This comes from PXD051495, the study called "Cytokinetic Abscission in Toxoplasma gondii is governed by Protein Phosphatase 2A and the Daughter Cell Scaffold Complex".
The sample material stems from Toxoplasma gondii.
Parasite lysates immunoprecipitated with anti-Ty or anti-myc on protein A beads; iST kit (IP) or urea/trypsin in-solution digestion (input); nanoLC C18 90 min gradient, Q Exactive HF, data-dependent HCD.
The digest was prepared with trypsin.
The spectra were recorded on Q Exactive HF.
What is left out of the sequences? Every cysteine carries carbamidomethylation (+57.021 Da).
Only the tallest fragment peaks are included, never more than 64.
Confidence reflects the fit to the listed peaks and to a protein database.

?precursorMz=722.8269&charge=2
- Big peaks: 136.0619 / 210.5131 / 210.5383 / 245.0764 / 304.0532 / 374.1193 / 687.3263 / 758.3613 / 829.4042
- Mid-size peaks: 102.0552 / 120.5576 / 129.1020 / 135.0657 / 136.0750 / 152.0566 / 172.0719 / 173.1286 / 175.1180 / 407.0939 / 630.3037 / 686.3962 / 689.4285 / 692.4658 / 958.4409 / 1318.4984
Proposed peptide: DEELEAAGPADEAK - 99%
Chemical formula: C59H93N15O27; Calculated mass: 1443.6365 Da; Precursor error: +1.9 ppm; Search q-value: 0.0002; Source protein: Transmembrane protein (TGME49_204340, S8F2P8); Residues: 59-72; Neutral mass: 1443.639 Da; Residues the ladder does not order: D1-E2, P9-K14
Fragment annotation: 102.0552: Imm-E, 129.1020: y1-H2O, 245.0764: b2, 374.1193: b3, 630.3037: y6, 687.3263: y7, 758.3613: y8, 829.4042: y9, 958.4409: y10